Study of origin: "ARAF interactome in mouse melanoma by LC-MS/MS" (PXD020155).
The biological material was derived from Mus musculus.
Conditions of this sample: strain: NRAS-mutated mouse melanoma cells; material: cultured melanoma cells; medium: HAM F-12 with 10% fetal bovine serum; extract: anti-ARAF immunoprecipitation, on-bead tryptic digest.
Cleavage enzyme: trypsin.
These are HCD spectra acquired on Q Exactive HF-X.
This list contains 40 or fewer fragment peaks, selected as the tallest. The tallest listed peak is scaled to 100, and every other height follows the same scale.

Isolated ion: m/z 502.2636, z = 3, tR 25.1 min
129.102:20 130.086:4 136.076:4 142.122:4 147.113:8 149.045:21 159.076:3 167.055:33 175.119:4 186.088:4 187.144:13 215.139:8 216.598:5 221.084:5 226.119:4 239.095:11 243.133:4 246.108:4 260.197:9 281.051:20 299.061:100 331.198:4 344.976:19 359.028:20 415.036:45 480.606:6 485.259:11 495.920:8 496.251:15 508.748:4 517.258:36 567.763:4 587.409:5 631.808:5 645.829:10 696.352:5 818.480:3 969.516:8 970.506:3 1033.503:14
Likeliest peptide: ITSGIPQTERM(ox)QK
Estimated confidence: probable, 90%
Alternatives: none
PTMs: oxidation on M11; Calculated monoisotopic mass: 1503.7715 Da; Precursor mass error: -1.7 ppm; Intensity explained: 28%; Backbone bonds with an ion: 4 of 12; From protein: SAP domain-containing ribonucleoprotein (Sarnp, Q9D1J3); Taxon: Mus musculus; Precursor neutral mass: 1503.769 Da
Ions assigned:
129.102: y1-18
130.086: y1-17
147.113: y1
187.144: a2
215.139: b2
246.108: internal TSG
485.259: y8-64^2
508.748: y8-17^2
517.258: y8^2
645.829: y11^2
696.352: y12^2
969.516: y8-64
1033.503: y8